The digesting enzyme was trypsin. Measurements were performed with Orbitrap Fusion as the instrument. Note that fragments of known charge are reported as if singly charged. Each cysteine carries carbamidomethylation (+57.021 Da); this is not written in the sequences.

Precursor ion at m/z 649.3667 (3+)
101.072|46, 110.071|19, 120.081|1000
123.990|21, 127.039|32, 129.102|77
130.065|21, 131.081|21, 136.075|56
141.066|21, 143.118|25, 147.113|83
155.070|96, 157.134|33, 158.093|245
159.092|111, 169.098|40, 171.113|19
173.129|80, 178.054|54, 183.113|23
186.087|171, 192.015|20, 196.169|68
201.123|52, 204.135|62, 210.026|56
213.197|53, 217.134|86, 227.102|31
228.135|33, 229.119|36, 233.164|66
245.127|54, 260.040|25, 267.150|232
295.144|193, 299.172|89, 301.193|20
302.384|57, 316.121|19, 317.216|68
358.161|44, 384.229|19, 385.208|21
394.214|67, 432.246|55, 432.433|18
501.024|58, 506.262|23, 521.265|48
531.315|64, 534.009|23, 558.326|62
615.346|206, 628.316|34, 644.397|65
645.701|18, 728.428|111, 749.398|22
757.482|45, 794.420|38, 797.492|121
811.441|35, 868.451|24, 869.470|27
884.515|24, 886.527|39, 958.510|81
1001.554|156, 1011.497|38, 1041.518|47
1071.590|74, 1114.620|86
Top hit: QGSRPIATFLFLGPTGVGK
Posterior probability: 0.99
PTMs: none
Formula: C90H144N24O24
Calculated monoisotopic mass: 1945.0785 Da
Precursor mass error: -0.1 ppm
Cleavages seen: 9 of 18
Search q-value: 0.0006
Stretches of unproven order: Q1-G2, S3-T8, P14-V17
Interpreted peaks: 101.07 a1 | 120.08 imm. F | 129.10 y1-H2O | 143.12 int LG-CO | 147.11 y1 | 158.09 a2 | 171.11 int LG | 186.09 b2 | 204.14 y2 | 245.13 a3 | 299.17 y7-H2O(2+) | 558.33 y6 | 615.35 y7 | 728.43 y8 | 794.42 b8-NH3 | 811.44 b8 | 958.51 b9 | 1071.59 b10